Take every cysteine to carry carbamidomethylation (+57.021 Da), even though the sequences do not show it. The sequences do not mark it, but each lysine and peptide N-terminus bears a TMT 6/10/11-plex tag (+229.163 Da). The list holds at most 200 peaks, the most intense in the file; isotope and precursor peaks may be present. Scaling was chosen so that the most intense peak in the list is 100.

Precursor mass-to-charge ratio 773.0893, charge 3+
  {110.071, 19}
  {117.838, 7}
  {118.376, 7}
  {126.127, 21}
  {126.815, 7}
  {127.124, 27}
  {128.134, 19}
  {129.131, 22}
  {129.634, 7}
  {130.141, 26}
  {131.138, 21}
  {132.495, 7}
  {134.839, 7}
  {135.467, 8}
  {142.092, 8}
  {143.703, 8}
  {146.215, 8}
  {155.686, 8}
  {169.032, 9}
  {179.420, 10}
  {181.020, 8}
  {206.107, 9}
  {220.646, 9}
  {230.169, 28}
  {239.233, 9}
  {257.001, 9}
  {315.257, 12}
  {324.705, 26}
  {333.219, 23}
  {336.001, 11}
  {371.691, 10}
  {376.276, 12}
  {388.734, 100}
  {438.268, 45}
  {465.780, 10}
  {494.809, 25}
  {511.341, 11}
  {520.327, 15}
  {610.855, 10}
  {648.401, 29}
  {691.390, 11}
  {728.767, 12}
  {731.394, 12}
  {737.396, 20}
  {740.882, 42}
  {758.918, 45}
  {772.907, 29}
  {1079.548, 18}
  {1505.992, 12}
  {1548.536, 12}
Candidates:
1) IPAHQVLYSTSGENASGK, 90%
Modified residues: only the fixed ones
Molecular formula: C96[13C]8H167N25[15N]2O32
Mass error: -0.8 ppm
Share of listed intensity explained: 55%
Protein match: C2 domain-containing protein (MYOF, A0ABI7XJ63)
Position in protein: 791-808
Precursor neutral mass: 2316.246 Da
Order taken from the database: I1-A3, Y8-S9, T10-A15, S16-G17
Assigned peaks: b5++ at 388.73, b6++ at 438.27, b4+ at 648.40, cleaved tag at 230.17, reporter at 127.12, reporter at 130.14, b4++ at 324.71, b7++ at 494.81, reporter at 129.13, reporter at 131.14, reporter at 126.13, imm H at 110.07, reporter at 128.13, y9+ at 1079.55, y3+ at 520.33, y1+ at 376.28, a1+ at 315.26, b3+ at 511.34, b9-H2O++ at 610.86

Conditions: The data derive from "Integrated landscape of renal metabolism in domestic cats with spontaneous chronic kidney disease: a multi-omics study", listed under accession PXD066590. Sample from Felis catus. Recorded for this sample: material: kidney cortex. The sample was digested using trypsin. Measured on Orbitrap Fusion Lumos.